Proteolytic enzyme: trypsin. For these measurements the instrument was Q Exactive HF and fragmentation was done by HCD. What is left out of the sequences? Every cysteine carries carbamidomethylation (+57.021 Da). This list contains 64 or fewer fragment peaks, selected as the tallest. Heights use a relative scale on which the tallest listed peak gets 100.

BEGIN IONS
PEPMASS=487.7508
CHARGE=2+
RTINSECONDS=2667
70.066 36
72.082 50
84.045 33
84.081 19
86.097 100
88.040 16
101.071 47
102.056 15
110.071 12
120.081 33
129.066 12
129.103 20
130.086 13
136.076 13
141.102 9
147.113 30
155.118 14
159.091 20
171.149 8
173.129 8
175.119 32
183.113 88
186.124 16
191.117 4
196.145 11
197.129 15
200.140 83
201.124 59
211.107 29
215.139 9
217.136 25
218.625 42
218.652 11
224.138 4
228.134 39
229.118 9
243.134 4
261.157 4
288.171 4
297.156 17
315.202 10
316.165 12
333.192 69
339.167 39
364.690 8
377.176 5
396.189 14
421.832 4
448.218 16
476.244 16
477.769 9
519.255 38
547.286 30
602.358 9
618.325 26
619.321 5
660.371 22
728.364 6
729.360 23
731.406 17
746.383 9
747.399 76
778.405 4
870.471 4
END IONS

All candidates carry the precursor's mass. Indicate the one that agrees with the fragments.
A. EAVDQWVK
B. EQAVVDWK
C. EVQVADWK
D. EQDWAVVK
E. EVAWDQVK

Option C. b and y ions matched: 1 for A, 4 for B, 7 for C, 2 for D and 3 for E.

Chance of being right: 99%
Assignments:
- 333.192: y2
- 201.124: a2
- 72.082: imm(V)
- 101.071: imm(Q)
- 339.167: b3-H2O
- 519.255: y4
- 84.045: imm(E-H2O)
- 147.113: y1
- 211.107: b2-H2O
- 618.325: y5
- 729.360: y6-NH3
- 159.091: imm(W)
- 129.103: y1-H2O
- 84.081: imm(K-NH3)
- 88.040: imm(D)
- 448.218: y3
- 102.056: a1
- 130.086: y1-NH3
- 316.165: y2-NH3
- 746.383: y6
- 229.118: b2
- 364.690: y6-H2O^2